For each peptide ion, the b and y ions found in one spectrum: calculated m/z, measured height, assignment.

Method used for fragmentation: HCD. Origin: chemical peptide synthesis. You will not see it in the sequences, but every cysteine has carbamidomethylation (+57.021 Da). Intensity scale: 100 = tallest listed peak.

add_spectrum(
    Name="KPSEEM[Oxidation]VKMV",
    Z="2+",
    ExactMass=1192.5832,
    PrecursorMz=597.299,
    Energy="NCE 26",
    mz=np.array([249.127, 377.222, 473.239, 533.251, 538.759, 718.308, 817.376, 945.471, 1065.495]),
    i=np.array([23.8, 9.2, 17.9, 18.9, 100.0, 8.3, 51.8, 45.4, 28.7]),
    ann=["y2", "y3", "b8²⁺", "y9²⁺", "b9²⁺", "b6", "b7", "b8", "y9"]
)

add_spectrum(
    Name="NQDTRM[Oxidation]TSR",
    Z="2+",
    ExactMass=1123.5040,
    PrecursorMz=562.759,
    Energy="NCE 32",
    mz=np.array([175.119, 243.109, 262.151, 358.136, 363.199, 384.195, 441.709, 510.234, 615.284, 762.320, 950.400]),
    i=np.array([35.5, 16.7, 15.1, 4.0, 5.2, 100.0, 7.3, 5.1, 4.3, 3.7, 8.2]),
    ann=["y1", "b2", "y2", "b3", "y3", "y6²⁺", "y7²⁺", "y4", "b5", "b6", "b8"]
)

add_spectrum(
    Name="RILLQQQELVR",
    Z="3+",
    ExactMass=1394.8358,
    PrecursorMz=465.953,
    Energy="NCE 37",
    mz=np.array([175.119, 248.684, 270.192, 274.187, 312.713, 376.742, 383.277, 387.271, 496.361, 516.314, 624.419, 644.373, 752.478, 772.431, 880.536, 900.490, 1009.579]),
    i=np.array([62.0, 2.1, 17.4, 21.9, 2.3, 0.9, 100.0, 38.4, 94.0, 52.7, 47.3, 41.7, 8.7, 23.1, 1.3, 2.3, 0.9]),
    ann=["y1", "b4²⁺", "b2", "y2", "b5²⁺", "b6²⁺", "b3", "y3", "b4", "y4", "b5", "y5", "b6", "y6", "b7", "y7", "b8"]
)

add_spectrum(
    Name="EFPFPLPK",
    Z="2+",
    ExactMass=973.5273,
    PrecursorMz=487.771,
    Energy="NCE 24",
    mz=np.array([147.113, 244.166, 277.118, 349.715, 423.250, 454.302, 601.371, 698.424]),
    i=np.array([4.8, 11.7, 9.7, 100.0, 2.1, 32.1, 8.9, 54.8]),
    ann=["y1", "y2", "b2", "y6²⁺", "y7²⁺", "y4", "y5", "y6"]
)

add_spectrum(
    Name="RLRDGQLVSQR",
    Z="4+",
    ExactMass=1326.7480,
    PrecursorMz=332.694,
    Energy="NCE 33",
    mz=np.array([175.119, 271.164, 299.675, 303.178, 363.704, 390.210, 420.246, 489.278, 598.342]),
    i=np.array([55.8, 24.2, 24.5, 9.2, 82.1, 100.0, 10.7, 9.1, 9.3]),
    ann=["y1", "b4²⁺", "b5²⁺", "y2", "b6²⁺", "y3", "b7²⁺", "y4", "b5"]
)

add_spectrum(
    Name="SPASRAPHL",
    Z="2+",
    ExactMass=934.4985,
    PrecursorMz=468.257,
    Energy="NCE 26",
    mz=np.array([132.102, 185.092, 256.129, 269.161, 285.653, 334.180, 366.214, 376.214, 402.709, 424.741, 437.251, 499.262, 570.299, 593.352, 667.352, 680.384, 751.421, 804.411, 848.474]),
    i=np.array([1.8, 16.6, 5.9, 10.8, 4.3, 8.3, 9.2, 6.1, 100.0, 71.4, 3.0, 8.0, 20.1, 3.8, 8.9, 19.1, 39.1, 6.7, 2.4]),
    ann=["y1", "b2", "b3", "y2", "b6²⁺", "b7²⁺", "y3", "y7²⁺", "b8²⁺", "y8²⁺", "y4", "b5", "b6", "y5", "b7", "y6", "y7", "b8", "y8"]
)

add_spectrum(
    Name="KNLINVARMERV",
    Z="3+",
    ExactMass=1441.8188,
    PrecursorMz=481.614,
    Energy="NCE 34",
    mz=np.array([118.086, 243.145, 274.187, 341.716, 356.229, 381.208, 430.742, 469.313, 487.764, 534.270, 544.306, 585.327, 600.848, 657.869, 682.425, 690.372, 974.520]),
    i=np.array([11.6, 2.1, 3.9, 0.9, 1.5, 1.9, 1.4, 0.6, 12.3, 1.9, 21.6, 0.8, 40.0, 100.0, 1.4, 0.9, 0.7]),
    ann=["y1", "b2", "y2", "b6²⁺", "b3", "y6²⁺", "y7²⁺", "b4", "y8²⁺", "y4", "y9²⁺", "b10²⁺", "y10²⁺", "y11²⁺", "b6", "y5", "y8"]
)